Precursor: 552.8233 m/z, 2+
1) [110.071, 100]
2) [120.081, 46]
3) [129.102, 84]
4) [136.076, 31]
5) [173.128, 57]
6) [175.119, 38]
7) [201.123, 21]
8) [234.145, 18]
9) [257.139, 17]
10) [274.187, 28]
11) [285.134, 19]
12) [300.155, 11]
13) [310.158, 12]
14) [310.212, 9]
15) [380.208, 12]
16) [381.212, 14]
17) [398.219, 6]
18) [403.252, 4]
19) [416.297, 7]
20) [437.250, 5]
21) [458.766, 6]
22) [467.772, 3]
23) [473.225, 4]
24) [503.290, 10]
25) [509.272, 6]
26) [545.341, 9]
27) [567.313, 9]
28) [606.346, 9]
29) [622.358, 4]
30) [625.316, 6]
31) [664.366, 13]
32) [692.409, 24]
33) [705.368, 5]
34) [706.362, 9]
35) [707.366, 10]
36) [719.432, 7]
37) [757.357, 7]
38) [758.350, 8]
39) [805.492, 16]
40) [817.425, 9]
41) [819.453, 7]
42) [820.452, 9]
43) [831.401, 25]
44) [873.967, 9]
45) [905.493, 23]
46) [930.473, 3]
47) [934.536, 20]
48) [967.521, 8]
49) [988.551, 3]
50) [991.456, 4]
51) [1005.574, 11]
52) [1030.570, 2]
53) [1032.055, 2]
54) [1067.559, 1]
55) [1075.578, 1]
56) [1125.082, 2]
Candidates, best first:
1) VAELFEKLR (confident, 99%)
PTMs: none | Mass error: -1.7 ppm | Explained intensity: 25% | Backbone bonds with an ion: 7 of 8 | Protein: Sorting nexin-5 (SNX5, Q9Y5X3) | Protein positions: 269-277 | Protein's organism: Homo sapiens | Observed mass: 1103.632 Da | Residues the ladder does not order: K7-L8
Peak annotations: 120.081 [imm(F)], 175.119 [y1+], 300.155 [b3+], 403.252 [y6++], 416.297 [y3+], 458.766 [y7-H2O++], 467.772 [y7++], 503.290 [y8++], 545.341 [y4+], 692.409 [y5+], 805.492 [y6+], 934.536 [y7+], 988.551 [y8-NH3+], 1005.574 [y8+]

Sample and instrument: The biological material was derived from Homo sapiens. Cleaved with trypsin. MS/MS fragmentation: HCD.